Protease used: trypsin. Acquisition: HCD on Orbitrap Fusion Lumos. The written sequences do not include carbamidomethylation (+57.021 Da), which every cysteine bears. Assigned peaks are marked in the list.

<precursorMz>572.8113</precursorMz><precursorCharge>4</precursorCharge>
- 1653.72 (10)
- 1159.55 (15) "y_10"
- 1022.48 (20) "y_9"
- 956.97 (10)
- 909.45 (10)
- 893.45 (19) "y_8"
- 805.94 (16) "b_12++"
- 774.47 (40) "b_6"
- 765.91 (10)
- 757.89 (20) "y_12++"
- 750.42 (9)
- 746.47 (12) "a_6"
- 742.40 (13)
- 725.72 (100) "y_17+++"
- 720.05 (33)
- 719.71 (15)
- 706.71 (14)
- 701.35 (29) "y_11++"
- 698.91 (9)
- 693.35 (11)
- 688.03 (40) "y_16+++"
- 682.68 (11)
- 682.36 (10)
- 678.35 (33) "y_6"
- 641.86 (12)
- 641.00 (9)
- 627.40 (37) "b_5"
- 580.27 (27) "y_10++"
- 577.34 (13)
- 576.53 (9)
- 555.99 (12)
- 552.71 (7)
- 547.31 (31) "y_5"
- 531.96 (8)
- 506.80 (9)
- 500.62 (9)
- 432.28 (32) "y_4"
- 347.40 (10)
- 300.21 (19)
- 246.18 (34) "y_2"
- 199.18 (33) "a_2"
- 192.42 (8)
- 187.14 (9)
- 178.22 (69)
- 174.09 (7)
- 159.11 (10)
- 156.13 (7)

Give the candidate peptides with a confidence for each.
IIRPFFLK[GG]HESQMDSVVK - 0.99